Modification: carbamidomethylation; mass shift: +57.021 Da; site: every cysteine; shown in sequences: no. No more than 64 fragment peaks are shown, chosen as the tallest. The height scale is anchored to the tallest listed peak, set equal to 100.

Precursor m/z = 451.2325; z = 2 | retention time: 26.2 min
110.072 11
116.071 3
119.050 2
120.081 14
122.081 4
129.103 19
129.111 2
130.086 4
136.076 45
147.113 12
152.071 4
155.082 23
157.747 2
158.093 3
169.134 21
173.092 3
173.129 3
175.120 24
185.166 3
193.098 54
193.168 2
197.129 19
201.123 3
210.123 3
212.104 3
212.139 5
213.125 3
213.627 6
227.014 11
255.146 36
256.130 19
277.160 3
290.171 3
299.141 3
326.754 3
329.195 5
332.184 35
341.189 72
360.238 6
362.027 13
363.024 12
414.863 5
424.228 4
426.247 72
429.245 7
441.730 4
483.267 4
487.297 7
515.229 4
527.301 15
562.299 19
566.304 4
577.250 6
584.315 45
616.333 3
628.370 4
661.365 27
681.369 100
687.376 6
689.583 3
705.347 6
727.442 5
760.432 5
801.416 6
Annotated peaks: 136.076 is immonium Y; 155.082 is internal PG; 158.093 is y1-NH3; 175.120 is y1; 193.098 is a2; 213.627 is y4++; 255.146 is y2-NH3; 256.130 is internal PGT; 329.195 is y3; 332.184 is y7-H2O++; 341.189 is y7++; 426.247 is y4; 527.301 is y5; 566.304 is y6-H2O; 584.315 is y6; 681.369 is y7
Best hit: GYPGTPGPR (high)
Share of listed intensity explained: 63% | Cleavages seen: 6 of 8 | Source protein: Collagen alpha-1(IV) chain (COL4A1, P02462) | Organism: Homo sapiens | Neutral mass: 900.450 Da | Order not fixed by the main ion series: G1-Y2, G7-P8

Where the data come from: Derived from Homo sapiens. The protease used was trypsin. Spectra were acquired by HCD fragmentation.